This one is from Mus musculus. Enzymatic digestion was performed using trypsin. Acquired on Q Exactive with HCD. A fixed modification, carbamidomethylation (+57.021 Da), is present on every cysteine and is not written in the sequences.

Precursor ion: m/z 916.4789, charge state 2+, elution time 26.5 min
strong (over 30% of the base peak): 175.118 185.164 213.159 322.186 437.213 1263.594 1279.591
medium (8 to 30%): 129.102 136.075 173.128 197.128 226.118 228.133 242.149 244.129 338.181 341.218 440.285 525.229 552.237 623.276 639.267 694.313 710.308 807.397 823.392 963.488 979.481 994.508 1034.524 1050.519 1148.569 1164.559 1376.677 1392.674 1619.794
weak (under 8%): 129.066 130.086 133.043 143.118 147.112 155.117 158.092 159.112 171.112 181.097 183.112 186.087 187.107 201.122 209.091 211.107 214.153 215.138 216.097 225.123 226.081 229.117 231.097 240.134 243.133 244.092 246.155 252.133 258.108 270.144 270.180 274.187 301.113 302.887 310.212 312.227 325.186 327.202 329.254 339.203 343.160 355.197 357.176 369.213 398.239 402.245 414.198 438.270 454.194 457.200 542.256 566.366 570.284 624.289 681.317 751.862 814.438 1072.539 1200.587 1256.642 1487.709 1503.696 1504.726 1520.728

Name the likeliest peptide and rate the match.
LVVQIDNAK(+27.99)LASDDFR (probable)

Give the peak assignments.
y2 (322.186), b2 (213.159), a2 (185.164), y3 (437.213), y1 (175.118), y11 (1279.591), VQ internal (228.133), y12 (1392.674), y7 (823.392), y6 (710.308), y8 (979.481), y4 (552.237), y10 (1164.559), y5 (639.267), y9 (1050.519), y14 (1619.794), b4 (440.285), VQI internal (341.218), QI internal (242.149), ID-28 internal (201.122), QI-28 internal (214.153), QID internal (357.176), b3 (312.227), K(+27.99)L internal (270.180), y13 (1520.728), y1-17 (158.092), VVQ internal (327.202), IDN internal (343.160), IDNA internal (414.198), y13-17 (1503.696), NA internal (186.087), DNA internal (301.113), y13-18^2+ (751.862), ID internal (229.117), DNAK(+27.99) internal (457.200)